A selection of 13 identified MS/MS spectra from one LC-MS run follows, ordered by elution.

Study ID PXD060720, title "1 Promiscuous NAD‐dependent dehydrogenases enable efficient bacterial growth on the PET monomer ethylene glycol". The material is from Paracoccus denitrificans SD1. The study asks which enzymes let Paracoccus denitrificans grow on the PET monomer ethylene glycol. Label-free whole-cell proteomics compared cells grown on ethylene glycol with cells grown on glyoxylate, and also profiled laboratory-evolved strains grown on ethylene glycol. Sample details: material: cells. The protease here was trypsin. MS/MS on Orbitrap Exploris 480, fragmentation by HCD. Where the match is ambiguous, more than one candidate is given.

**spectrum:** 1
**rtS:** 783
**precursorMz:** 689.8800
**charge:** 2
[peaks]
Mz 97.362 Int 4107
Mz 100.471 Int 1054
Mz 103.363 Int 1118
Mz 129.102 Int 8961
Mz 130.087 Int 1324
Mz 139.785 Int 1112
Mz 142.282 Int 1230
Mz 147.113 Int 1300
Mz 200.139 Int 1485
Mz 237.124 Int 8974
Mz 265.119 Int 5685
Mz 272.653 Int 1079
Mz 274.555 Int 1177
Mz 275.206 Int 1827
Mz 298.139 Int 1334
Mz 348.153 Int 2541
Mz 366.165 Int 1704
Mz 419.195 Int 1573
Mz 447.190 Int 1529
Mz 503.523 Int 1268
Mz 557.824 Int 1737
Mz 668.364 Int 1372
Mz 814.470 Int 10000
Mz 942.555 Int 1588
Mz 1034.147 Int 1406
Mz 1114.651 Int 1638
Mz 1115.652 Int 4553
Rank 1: TYTAKPAEIEKK - very high
PTMs: none
Order not fixed by the main ion series: T1-Y2, P6-E10
Assignments: y_7 (814.470), a_2 (237.124), y_1-18 (129.102), b_2 (265.119), b_3-18 (348.153), y_2 (275.206), y_10^2+ (557.824), b_3 (366.165), y_10 (1114.651), y_8 (942.555), b_4-18 (419.195), int AK (200.139), int PAEIEK (668.364), int PAE (298.139), y_1-17 (130.087), y_1 (147.113)

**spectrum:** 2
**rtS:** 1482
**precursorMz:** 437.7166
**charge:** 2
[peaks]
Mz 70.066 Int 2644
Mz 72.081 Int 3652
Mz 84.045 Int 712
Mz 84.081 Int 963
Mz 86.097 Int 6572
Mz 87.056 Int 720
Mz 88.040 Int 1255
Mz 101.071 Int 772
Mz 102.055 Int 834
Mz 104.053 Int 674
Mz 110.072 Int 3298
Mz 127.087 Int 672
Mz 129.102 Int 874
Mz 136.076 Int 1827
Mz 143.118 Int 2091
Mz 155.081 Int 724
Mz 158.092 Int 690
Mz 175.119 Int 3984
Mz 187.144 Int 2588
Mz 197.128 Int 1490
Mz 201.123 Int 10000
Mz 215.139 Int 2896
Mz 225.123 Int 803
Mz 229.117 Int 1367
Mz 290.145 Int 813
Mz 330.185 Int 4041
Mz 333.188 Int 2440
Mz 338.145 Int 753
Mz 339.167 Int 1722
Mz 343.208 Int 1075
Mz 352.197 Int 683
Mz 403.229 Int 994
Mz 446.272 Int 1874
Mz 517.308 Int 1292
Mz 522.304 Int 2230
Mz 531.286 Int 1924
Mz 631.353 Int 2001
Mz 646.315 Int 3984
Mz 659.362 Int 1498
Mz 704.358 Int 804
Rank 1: DLDQLDR - very high
PTMs: none
Order not fixed by the main ion series: D1-L2
Assignments: a_2 (201.123), imm. L/I (86.097), y_1 (175.119), y_5 (646.315), y_4 (531.286), b_2 (229.117), a_1 (88.040), y_3 (403.229), y_2 (290.145), imm. Q (101.071), imm. Q-17 (84.045), y_1-17 (158.092)

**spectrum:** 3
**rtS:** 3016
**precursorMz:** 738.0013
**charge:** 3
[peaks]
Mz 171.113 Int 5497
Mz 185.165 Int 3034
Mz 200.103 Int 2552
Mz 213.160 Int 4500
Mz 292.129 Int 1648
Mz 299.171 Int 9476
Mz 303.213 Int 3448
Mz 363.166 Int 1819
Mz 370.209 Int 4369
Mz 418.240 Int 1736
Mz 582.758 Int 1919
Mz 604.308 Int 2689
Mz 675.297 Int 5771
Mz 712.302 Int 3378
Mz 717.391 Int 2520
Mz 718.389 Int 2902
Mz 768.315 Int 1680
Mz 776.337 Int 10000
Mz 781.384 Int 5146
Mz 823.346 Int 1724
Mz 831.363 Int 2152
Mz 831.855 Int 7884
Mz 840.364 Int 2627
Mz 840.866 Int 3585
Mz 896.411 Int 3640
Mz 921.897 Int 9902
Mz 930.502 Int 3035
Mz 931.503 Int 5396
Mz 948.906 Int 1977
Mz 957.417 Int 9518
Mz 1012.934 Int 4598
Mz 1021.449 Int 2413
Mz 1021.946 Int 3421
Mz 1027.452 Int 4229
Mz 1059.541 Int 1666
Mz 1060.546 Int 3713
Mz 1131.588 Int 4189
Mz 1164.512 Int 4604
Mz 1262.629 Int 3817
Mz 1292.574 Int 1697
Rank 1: GIQAYQGAMQHMDSFEDRK - very high
PTMs: none
Order not fixed by the main ion series: G1-I2, G7-A8, S14-E16, R18-K19
Assignments: y_13^2+ (776.337), y_15^2+ (921.897), y_16^2+ (957.417), b_3 (299.171), y_14-17^2+ (831.855), b_2 (171.113), y_6 (781.384), y_9 (1164.512), y_17-17^2+ (1012.934), b_4 (370.209), y_8 (1027.452), y_7 (896.411), y_14^2+ 13C (840.866), y_2 (303.213), y_17^2+ 13C (1021.946), y_11^2+ (712.302), y_14^2+ (840.364), int QA (200.103), y_17^2+ (1021.449), y_14-18^2+ (831.363), y_16-17^2+ (948.906), y_9^2+ (582.758), int QAY (363.166), y_3 (418.240), y_10 (1292.574), int YQ (292.129)

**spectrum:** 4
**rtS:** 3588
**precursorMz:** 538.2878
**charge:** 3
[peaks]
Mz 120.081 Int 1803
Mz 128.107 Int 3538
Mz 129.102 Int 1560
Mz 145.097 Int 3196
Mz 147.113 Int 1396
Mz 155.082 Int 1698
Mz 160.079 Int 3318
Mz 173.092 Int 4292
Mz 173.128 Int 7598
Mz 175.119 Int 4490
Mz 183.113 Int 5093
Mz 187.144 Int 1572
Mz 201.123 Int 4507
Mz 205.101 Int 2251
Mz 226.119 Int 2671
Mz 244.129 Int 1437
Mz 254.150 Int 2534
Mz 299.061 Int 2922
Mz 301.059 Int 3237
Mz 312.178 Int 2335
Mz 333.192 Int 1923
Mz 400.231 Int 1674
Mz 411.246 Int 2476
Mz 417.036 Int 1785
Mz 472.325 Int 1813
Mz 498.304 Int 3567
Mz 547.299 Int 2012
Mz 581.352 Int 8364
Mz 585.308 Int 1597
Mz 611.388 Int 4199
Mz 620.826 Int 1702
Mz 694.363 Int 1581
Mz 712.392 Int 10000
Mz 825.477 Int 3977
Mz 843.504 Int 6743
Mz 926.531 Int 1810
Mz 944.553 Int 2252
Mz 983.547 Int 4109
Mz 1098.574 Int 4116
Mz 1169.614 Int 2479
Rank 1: VTATAADGTIMGLVHR - very high
PTMs: none
Order not fixed by the main ion series: V1-T2, A3-T4, G12-L13
Assignments: y_6 (712.392), y_5 (581.352), a_2 (173.128), b_2-18 (183.113), b_2 (201.123), y_1 (175.119), int TA (173.092), y_10 (1098.574), y_9 (983.547), y_7 (825.477), int TA-28 (145.097), int ATA-18 (226.119), b_3-18 (254.150), y_11 (1169.614), y_3 (411.246), y_2 (312.178), y_8 (926.531), y_12^2+ (620.826), int TA-18 (155.082), y_11^2+ (585.308), int ATA (244.129)

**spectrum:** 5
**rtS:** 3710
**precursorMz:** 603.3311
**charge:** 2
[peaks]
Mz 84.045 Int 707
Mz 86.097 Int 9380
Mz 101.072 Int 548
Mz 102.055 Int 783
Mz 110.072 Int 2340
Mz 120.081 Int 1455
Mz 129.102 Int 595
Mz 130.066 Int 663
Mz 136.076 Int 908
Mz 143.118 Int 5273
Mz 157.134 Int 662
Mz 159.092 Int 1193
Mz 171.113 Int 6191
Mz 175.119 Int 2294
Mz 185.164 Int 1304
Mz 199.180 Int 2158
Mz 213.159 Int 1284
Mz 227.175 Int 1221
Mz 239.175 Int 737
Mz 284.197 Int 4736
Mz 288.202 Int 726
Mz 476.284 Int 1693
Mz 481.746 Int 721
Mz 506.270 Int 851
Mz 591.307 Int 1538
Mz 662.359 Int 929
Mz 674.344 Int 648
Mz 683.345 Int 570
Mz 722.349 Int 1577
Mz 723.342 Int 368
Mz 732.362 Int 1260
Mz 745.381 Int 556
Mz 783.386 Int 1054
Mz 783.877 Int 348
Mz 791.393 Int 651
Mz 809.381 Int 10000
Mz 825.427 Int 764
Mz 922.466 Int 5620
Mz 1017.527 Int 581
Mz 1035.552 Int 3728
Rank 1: AVLLSMDSTLR - very high
PTMs: none
Order not fixed by the main ion series: A1-V2, S8-T9
Assignments: y_7 (809.381), imm. L/I (86.097), b_2 (171.113), y_8 (922.466), a_2 (143.118), b_3 (284.197), y_9 (1035.552), y_1 (175.119), int LL-28 (199.180), y_4 (476.284), y_6 (722.349), y_5 (591.307), int VL-28 (185.164), int VL (213.159), int LL (227.175), y_2 (288.202)

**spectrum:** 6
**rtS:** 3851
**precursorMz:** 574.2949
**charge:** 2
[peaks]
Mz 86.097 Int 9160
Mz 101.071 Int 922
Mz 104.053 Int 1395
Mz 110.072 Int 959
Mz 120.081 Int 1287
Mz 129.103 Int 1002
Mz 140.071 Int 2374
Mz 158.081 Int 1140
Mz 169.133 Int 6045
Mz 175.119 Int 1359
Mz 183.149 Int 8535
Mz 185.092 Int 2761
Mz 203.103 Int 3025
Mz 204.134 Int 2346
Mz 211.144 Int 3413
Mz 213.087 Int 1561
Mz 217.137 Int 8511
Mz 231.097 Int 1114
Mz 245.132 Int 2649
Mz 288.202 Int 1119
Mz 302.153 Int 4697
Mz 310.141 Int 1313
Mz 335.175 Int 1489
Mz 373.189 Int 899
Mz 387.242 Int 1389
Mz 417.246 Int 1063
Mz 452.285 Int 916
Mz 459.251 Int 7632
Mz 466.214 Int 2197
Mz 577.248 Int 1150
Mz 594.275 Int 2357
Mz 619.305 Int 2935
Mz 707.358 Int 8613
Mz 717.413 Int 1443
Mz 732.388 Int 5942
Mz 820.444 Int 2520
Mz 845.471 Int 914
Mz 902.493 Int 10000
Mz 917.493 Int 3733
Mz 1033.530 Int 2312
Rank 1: ETPILQMMGK - very high
PTMs: none
Order not fixed by the main ion series: E1-T2, G9-K10
Assignments: imm. L/I (86.097), y_6 (707.358), y_8^2+ (459.251), y_8 (917.493), a_2 (203.103), y_7 (820.444), y_5 (594.275), y_2 (204.134), y_4 (466.214), b_2-18 (213.087), y_3 (335.175), imm. M (104.053), b_3-18 (310.141), y_5-17 (577.248), b_2 (231.097), y_1-18 (129.103), imm. Q (101.071), int PILQ (452.285), int LQM (373.189)
Probable second peptide in the scan: IMGIISDELR/2 at m/z 573.81, with y_1 (175.119), b_2 (245.132), y_2 (288.202), b_3 (302.153), y_3 (417.246), y_5 (619.305), y_6 (732.388), y_7 (845.471), y_8 (902.493), y_9 (1033.530)

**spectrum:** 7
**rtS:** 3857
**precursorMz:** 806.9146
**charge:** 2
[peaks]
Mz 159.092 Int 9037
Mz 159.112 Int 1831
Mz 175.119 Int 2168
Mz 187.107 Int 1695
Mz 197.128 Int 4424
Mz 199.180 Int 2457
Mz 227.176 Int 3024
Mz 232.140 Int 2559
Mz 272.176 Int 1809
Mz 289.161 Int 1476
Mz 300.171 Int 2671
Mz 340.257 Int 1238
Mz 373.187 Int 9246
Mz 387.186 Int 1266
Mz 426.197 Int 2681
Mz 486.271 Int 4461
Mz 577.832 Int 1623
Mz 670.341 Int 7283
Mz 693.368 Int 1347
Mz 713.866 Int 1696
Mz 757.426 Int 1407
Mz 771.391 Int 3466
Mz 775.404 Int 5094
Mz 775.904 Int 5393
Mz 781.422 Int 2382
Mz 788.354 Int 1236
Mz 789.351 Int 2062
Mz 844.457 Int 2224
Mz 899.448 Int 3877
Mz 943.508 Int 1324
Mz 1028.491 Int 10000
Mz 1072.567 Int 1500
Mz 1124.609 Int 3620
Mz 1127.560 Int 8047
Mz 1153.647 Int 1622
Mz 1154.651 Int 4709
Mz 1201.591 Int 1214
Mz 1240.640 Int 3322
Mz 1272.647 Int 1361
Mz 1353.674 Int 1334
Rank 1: SVWLVEQTPHFGGR - very high
PTMs: none
Order not fixed by the main ion series: S1-V2, P9-F11
Assignments: y_9 (1028.491), b_3 (373.187), imm. W (159.092), y_10 (1127.560), y_6 (670.341), b_4 (486.271), y_8 (899.448), y_7 (771.391), y_11 (1240.640), int WL (300.171), y_2 (232.140), y_1 (175.119), a_2 (159.112), int WL-28 (272.176), y_12^2+ (713.866), b_2 (187.107), y_3 (289.161)

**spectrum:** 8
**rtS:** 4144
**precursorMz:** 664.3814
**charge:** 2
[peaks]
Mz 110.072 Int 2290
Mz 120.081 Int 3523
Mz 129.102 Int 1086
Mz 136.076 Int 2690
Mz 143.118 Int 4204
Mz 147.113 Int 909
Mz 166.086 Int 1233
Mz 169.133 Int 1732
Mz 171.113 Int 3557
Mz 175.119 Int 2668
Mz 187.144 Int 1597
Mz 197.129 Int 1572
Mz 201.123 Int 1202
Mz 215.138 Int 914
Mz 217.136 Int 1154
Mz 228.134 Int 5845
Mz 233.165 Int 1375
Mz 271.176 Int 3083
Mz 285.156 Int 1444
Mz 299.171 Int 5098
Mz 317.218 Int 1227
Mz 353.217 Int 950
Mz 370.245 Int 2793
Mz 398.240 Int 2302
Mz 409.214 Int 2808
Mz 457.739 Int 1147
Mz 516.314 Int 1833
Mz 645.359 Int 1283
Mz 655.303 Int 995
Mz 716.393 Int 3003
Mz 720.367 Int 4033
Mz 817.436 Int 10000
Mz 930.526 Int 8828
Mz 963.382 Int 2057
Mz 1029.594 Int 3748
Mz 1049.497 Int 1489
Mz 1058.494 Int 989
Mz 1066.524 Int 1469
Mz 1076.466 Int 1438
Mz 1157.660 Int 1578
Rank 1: GLGAVLTAEAQGLK - very high
PTMs: none
Order not fixed by the main ion series: G1-L2, A10-Q11, G12-L13
Assignments: y_8 (817.436), y_9 (930.526), b_3 (228.134), b_4 (299.171), a_2 (143.118), y_10 (1029.594), b_2 (171.113), a_4 (271.176), y_7 (716.393), a_5 (370.245), b_5 (398.240), y_5 (516.314), int LT-28 (187.144), y_12 (1157.660), int LT-18 (197.129), y_6 (645.359), y_3 (317.218), y_1-18 (129.102), int LT (215.138), y_1 (147.113)

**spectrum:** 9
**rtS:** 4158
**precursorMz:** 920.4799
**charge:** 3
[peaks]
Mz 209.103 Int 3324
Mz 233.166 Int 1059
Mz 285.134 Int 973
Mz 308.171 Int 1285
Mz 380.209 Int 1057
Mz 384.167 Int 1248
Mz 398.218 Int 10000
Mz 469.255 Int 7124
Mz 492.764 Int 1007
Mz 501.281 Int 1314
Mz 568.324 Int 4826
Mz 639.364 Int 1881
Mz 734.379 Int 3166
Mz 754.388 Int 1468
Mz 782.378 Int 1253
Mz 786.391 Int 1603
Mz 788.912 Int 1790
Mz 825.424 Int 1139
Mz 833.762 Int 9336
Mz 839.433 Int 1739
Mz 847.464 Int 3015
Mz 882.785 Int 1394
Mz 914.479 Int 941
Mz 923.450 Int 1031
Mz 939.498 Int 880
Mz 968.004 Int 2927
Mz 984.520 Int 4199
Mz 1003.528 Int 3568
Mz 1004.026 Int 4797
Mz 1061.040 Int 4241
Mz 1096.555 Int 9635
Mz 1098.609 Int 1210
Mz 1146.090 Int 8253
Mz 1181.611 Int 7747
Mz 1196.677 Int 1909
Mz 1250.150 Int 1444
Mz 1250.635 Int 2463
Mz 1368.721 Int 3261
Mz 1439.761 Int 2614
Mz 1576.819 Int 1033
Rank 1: IFHAVADAGSLTHAGDVLHLSQSAVSR - very high
PTMs: none
Order not fixed by the main ion series: S10-L11, G15-D16, V17-L18, S21-R27
Assignments: b_3 (398.218), y_22^2+ (1096.555), y_25^3+ (833.762), y_23^2+ (1146.090), y_24^2+ (1181.611), b_4 (469.255), b_5 (568.324), y_20^2+ 13C (1004.026), y_21^2+ (1061.040), y_9 (984.520), y_20^2+ (1003.528), int HA (209.103), y_13 (1368.721), y_7 (734.379), y_8 (847.464), y_19^2+ (968.004), y_14 (1439.761), y_11 (1196.677), b_6 (639.364), y_15^2+ (788.912), y_16^2+ (839.433), b_7 (754.388), y_26^3+ (882.785), y_5-18 (501.281), int HAV (308.171), b_16^2+ (782.378), b_8 (825.424), a_2 (233.166), b_3-18 (380.209), y_15 (1576.819), y_9^2+ (492.764), int FH (285.134), p-18^3+ (914.479), y_18^2+ (939.498)

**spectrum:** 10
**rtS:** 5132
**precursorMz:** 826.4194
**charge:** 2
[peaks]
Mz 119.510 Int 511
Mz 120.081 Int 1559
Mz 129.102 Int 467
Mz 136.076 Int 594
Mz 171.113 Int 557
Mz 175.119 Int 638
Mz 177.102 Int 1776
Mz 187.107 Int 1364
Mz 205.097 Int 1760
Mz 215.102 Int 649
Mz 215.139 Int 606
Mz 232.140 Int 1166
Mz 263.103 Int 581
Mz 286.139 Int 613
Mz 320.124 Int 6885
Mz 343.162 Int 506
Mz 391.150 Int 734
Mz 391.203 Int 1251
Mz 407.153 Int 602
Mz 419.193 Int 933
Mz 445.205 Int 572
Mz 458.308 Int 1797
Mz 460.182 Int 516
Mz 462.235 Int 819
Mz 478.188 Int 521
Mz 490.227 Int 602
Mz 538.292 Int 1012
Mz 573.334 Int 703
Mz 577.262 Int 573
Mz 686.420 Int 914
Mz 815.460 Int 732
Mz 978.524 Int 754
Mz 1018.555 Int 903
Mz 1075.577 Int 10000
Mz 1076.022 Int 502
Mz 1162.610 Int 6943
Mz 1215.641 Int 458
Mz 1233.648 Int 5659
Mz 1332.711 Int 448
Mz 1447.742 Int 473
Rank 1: GFDVASPYEIDLIGR - very high
PTMs: none
Order not fixed by the main ion series: G1-F2
Assignments: y_9 (1075.577), y_10 (1162.610), b_3 (320.124), y_11 (1233.648), y_4 (458.308), a_2 (177.102), b_2 (205.097), imm. F (120.081), int DV-28 (187.107), y_2 (232.140), y_9^2+ (538.292), b_4 (419.193), y_6 (686.420), a_5 (462.235), y_8 (978.524), y_7 (815.460), y_5 (573.334), int DV (215.102), y_1 (175.119), int DVA (286.139), b_5 (490.227), imm. Y (136.076), int FD (263.103), b_6 (577.262), int VA (171.113), y_13 (1447.742), y_11-18 (1215.641), y_12 (1332.711)

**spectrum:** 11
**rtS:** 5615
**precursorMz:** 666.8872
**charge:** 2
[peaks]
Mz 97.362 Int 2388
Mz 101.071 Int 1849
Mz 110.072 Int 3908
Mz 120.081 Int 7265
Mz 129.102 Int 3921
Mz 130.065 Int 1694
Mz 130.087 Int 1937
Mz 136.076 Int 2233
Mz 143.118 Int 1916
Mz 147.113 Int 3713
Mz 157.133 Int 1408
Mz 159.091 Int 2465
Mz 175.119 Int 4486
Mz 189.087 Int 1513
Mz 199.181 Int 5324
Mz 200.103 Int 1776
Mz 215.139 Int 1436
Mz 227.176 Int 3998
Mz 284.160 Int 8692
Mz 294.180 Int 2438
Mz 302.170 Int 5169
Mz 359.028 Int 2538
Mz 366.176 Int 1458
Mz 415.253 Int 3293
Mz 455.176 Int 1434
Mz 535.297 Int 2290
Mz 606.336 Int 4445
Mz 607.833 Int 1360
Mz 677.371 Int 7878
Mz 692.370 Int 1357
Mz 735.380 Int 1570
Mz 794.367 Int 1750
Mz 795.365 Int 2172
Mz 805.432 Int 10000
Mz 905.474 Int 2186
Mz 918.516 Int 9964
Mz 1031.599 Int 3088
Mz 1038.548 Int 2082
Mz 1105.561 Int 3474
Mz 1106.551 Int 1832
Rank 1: STLLLQAAAAFAR - very high
PTMs: none
Order not fixed by the main ion series: S1-T2, A9-A12
Assignments: y_8 (805.432), y_9 (918.516), b_3-18 (284.160), y_7 (677.371), imm. F (120.081), int LL-28 (199.181), b_3 (302.170), y_1 (175.119), y_6 (606.336), int LL (227.176), b_4 (415.253), y_10 (1031.599), y_5 (535.297), imm. Q (101.071), int QA (200.103), b_2 (189.087), int TL (215.139)

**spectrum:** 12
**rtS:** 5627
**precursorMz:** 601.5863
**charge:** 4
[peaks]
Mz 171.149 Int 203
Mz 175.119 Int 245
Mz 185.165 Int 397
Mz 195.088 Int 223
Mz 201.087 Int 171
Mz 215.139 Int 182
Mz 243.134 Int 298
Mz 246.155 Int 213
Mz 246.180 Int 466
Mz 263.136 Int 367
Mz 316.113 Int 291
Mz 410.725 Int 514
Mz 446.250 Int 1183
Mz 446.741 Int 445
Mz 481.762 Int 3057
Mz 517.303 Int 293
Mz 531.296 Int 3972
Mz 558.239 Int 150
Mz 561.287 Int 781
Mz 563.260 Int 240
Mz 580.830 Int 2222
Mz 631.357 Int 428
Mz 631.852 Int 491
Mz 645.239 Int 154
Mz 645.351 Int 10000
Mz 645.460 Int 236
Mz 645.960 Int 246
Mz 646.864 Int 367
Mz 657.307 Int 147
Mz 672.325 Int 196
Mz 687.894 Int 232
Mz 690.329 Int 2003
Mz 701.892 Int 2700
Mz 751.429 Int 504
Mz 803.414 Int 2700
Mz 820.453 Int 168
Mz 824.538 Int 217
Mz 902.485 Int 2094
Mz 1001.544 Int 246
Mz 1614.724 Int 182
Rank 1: RDVAQLHAAVVEIVVLEDAEVK - very high
PTMs: none
Order not fixed by the main ion series: R1-H7, D18-E20, V21-K22
Assignments: b_12^2+ (645.351), b_10^2+ (531.296), b_9^2+ (481.762), b_13^2+ (701.892), y_7 (803.414), b_11^2+ (580.830), y_8 (902.485), y_6 (690.329), y_5 (561.287), b_7^2+ (410.725), b_14^2+ (751.429), y_2 (246.180), int EI (243.134), int EDA (316.113), y_9 (1001.544), y_6-18 (672.325), int EI-28 (215.139), int AE (201.087)

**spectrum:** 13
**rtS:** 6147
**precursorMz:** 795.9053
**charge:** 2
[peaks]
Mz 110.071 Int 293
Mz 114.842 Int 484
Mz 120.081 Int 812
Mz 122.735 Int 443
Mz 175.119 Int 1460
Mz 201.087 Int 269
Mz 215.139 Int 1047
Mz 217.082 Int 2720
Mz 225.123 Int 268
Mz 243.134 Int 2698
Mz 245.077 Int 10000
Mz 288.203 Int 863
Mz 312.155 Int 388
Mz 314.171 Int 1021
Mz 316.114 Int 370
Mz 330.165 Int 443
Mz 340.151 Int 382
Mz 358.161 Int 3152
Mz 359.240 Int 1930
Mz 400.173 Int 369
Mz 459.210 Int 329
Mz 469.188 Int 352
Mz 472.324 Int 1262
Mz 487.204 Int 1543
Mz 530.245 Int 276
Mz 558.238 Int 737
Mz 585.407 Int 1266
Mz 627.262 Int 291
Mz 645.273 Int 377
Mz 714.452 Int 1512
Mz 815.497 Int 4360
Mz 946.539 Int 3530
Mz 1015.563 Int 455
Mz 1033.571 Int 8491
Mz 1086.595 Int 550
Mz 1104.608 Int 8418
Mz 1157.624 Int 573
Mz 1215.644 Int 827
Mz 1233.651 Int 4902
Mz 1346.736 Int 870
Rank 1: DELEASMTELLALR - very high
PTMs: none
Order not fixed by the main ion series: D1-E2
Assignments: b_2 (245.077), y_9 (1033.571), y_10 (1104.608), y_11 (1233.651), y_7 (815.497), y_8 (946.539), b_3 (358.161), a_2 (217.082), int EL (243.134), y_3 (359.240), b_4 (487.204), y_6 (714.452), y_1 (175.119), y_5 (585.407), y_4 (472.324), int EL-28 (215.139), int LEA (314.171), y_12 (1346.736), y_2 (288.203), y_11-18 (1215.644), b_5 (558.238), y_10-18 (1086.595), y_9-18 (1015.563), a_3 (330.165), b_3-18 (340.151), b_6 (645.273), b_4-18 (469.188), a_4 (459.210), b_6-18 (627.262), a_5 (530.245), int EA (201.087), int EL-18 (225.123)